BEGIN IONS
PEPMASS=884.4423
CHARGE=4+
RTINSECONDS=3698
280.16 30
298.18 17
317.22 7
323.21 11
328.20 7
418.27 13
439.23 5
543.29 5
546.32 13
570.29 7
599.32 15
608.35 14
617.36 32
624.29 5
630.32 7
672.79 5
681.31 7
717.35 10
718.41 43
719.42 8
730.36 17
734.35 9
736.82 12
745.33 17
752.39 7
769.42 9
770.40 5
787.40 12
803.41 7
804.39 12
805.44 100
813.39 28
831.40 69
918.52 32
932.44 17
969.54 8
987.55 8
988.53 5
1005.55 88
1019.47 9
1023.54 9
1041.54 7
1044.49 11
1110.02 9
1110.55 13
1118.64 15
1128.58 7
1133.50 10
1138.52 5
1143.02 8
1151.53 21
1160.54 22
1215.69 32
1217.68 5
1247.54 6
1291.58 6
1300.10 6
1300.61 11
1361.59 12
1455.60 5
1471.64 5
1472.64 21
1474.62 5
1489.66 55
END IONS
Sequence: KAQQSSSSQSNNNQPPKFEMTPISLSTAQTVAK
Certainty: very strong, 99%
Theoretical neutral mass: 3533.7420 Da | Bond coverage: 23 of 32 | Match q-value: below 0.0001 | Organism: Streptococcus mutans | Observed mass: 3533.740 Da | Order not fixed by the main ion series: K1-Q3, Q4-S5, P15-E19, V31-K33
Fragment ions: internal PIS-H2O (280.16) | internal PIS (298.18) | y_3 (317.22) | internal PPK (323.21) | b_3 (328.20) | y_4 (418.27) | b_4-NH3 (439.23) | b_5 (543.29) | y_5 (546.32) | y_12^2 (608.35) | y_6 (617.36) | b_12^2 (624.29) | b_6 (630.32) | b_13-NH3^2 (672.79) | b_13^2 (681.31) | b_7 (717.35) | y_7 (718.41) | internal PPKFEM (730.36) | internal PKFEMT (734.35) | b_14-NH3^2 (736.82) | b_14^2 (745.33) | b_8 (804.39) | y_8 (805.44) | y_9 (918.52) | b_9 (932.44) | y_10-H2O (987.55) | y_10-NH3 (988.53) | y_10 (1005.55) | b_10 (1019.47) | y_19^2 (1023.54) | b_19^2 (1044.49) | b_20^2 (1110.02) | y_11 (1118.64) | b_11 (1133.50) | b_21-H2O^2 (1151.53) | b_21^2 (1160.54) | y_12 (1215.69) | b_12 (1247.54) | b_24-H2O^2 (1300.10) | b_24-NH3^2 (1300.61) | b_13 (1361.59) | b_14-H2O (1471.64) | b_14-NH3 (1472.64) | b_14 (1489.66)

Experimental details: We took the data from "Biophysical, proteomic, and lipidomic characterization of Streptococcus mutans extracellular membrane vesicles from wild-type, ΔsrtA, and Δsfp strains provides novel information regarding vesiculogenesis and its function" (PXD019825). Derived from Streptococcus mutans serotype C. The protein sample was treated with trypsin for digestion. Analysis was carried out on Q Exactive HF.